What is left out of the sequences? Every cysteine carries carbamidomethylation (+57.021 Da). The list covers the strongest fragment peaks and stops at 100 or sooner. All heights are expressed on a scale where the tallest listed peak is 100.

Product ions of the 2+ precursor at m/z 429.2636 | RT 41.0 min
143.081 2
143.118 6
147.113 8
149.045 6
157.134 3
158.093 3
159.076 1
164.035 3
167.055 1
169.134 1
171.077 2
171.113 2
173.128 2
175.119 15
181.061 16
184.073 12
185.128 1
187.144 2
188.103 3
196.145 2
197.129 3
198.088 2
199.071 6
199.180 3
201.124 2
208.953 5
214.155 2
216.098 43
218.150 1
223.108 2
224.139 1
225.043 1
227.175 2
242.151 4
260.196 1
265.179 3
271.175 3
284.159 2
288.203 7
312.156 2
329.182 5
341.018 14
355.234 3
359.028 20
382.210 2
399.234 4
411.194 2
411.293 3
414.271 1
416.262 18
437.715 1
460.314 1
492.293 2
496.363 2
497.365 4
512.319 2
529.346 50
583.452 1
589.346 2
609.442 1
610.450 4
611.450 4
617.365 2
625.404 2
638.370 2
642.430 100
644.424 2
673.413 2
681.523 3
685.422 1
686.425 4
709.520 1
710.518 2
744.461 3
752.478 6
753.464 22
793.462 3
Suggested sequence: SQLLQLR
Match confidence: very high
Lower-ranked matches: -
Error: -0.5 ppm
Matched intensity: 63%
Backbone bonds with an ion: 5 of 6
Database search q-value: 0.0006
Stretches of unproven order: S1-Q2
Matched peaks: {"158.093": "y1-NH3", "175.119": "y1", "188.103": "a2", "198.088": "b2-H2O", "199.071": "b2-NH3", "199.180": "internal LL-CO", "214.155": "internal QL-CO", "216.098": "b2", "227.175": "internal LL", "242.151": "internal QL", "265.179": "y4++", "271.175": "y2-NH3", "288.203": "y2", "312.156": "b3-NH3", "329.182": "b3", "355.234": "internal QLL", "399.234": "y3-NH3", "416.262": "y3", "512.319": "y4-NH3", "529.346": "y4", "625.404": "y5-NH3", "642.430": "y5", "753.464": "y6-NH3"}

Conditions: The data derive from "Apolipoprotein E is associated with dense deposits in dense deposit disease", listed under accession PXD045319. Derived from Homo sapiens. Sample conditions: material: laser-microdissected glomeruli (FFPE kidney biopsy); clinical group: dense deposit disease. Digestion of the proteins employed trypsin.